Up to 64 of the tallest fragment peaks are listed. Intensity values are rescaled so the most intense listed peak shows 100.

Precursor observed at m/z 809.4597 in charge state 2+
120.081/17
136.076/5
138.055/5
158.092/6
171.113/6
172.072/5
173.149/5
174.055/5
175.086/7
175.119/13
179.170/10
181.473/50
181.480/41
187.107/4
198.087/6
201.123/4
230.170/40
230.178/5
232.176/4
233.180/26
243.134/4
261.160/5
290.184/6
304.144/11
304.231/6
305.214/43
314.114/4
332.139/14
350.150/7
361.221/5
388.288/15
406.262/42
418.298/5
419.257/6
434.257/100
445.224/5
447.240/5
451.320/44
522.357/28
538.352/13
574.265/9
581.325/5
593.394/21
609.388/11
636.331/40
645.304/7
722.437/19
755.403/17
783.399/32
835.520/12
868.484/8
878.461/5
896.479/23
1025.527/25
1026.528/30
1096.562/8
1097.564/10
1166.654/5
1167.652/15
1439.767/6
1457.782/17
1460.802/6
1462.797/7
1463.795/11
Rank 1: (tmtpro)-EW(ox)FLEAAK(tmtpro)
Reliability: probable, 90%
Modified residues: a TMTpro tag on the N-terminus, oxidation on W2 and a TMTpro tag on K8; Chemical formula: C64[13C]14H118N12[15N]4O20; Monoisotopic mass: 1616.9059 Da; Intensity explained: 55%; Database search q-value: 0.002; Residues the ladder does not order: none
Explained peaks: b1 (434.257), y1 (451.320), intact tag (305.214), a1 (406.262), b2 (636.331), b3 (783.399), b5 iso1 (1026.528), y2 (522.357), b5 (1025.527), b4 (896.479), y3 (593.394), y4 (722.437), a3 (755.403), imm F (120.081), y5 (835.520), b6 iso1 (1097.564), b6 (1096.562), a4 (868.484), int(W(ox)F) (350.150), y7-H2O (1166.654), int(FL) (261.160), int(LE) (243.134)

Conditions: Organisms in this study: Homo sapiens and Mus musculus. Sample conditions: run type: fraction series; material: hippocampus; tmt channels: wild type and Crbn knockout mice (4 each); fraction: 14. The protease used was trypsin. Fragmentation: HCD; instrument: Orbitrap Eclipse.